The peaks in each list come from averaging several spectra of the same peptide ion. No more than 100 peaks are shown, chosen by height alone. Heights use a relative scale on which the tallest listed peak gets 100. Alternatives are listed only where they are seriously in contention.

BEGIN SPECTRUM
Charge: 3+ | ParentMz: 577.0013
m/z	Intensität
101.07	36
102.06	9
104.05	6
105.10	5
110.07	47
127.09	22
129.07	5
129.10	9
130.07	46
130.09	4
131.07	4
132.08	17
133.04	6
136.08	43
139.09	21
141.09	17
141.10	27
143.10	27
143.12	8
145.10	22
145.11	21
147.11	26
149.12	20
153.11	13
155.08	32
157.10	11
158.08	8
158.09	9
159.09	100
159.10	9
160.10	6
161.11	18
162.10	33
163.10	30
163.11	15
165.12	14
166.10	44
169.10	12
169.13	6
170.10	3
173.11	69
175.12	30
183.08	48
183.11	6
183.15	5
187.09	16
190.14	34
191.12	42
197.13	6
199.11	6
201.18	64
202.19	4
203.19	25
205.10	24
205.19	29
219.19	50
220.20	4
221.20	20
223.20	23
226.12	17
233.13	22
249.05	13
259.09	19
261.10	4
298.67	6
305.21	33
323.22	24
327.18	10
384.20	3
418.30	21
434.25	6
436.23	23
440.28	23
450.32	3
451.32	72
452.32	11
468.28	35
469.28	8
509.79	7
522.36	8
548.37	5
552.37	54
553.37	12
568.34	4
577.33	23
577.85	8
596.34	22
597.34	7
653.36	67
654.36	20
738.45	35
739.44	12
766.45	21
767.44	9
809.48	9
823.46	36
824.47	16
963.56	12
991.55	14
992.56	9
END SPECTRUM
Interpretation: (+304.21)-YQGIGPAWTK(+304.21)
Reliability: 99%
Modifications: an iTRAQ 8-plex tag on the N-terminus and an iTRAQ 8-plex tag on K10
Chemical formula: C67[13C]14H125N19[15N]2O20
Monoisotopic mass: 1727.9820 Da
Explained intensity: 36%
Cleavages seen: 9 of 9
Protein match: Aerobic glycerol-3-phosphate dehydrogenase (glpD, P13035)
Location: 373-382
Order not shown by the fragments: none
Annotation: 159.09 (immonium W), 451.32 (y1), 653.36 (b3), 552.37 (y2), 136.08 (immonium Y), 823.46 (b5), 101.07 (immonium Q), 738.45 (y3), 468.28 (b1), 305.21 (intact tag), 440.28 (a1), 596.34 (b2), 766.45 (b4), 654.36 (b3 M+1), 226.12 (int GPA), 824.47 (b5 M+1), 991.55 (b7), 963.56 (y6), 553.37 (y2 M+1), 739.44 (y3 M+1), 452.32 (y1 M+1), 992.56 (b7 M+1), 767.44 (b4 M+1), 809.48 (y4), 469.28 (b1 M+1), 597.34 (b2 M+1), 160.10 (immonium W M+1), 568.34 (a2)

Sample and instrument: This one is from Escherichia coli. Note that fragmentation was by HCD.